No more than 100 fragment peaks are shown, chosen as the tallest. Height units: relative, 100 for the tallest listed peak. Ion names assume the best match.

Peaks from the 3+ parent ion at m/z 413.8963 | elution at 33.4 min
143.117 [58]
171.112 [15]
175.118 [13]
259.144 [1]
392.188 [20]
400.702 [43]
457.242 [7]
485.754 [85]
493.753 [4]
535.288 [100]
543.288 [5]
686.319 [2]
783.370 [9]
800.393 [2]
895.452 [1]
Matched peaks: 175.118 = y1, 259.144 = y4 2+, 800.393 = y7, 400.702 = y7 2+, 457.242 = y8 2+, 485.754 = y9 2+, 535.288 = y10 2+, 171.112 = b2, 686.319 = y6-NH3, 783.370 = y7-NH3, 392.188 = y7-NH3 2+, 143.117 = a2
Candidate sequences:
#1 GIVGLPGQ(+0.98)RGER (highly likely, 95%)
Error: -4.9 ppm
Share of listed intensity explained: 97%
Bonds covered: 6 of 11
Protein: Collagen alpha-1(II) chain (COL2A1, P02458)
Position in protein: 981-992
Species: Homo sapiens

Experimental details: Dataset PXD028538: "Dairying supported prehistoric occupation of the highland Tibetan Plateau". The analysed material came from Homo sapiens. Recorded for this sample: extract: SP3 protein extraction, tryptic peptides. Proteins were digested with trypsin. Spectra from Q Exactive.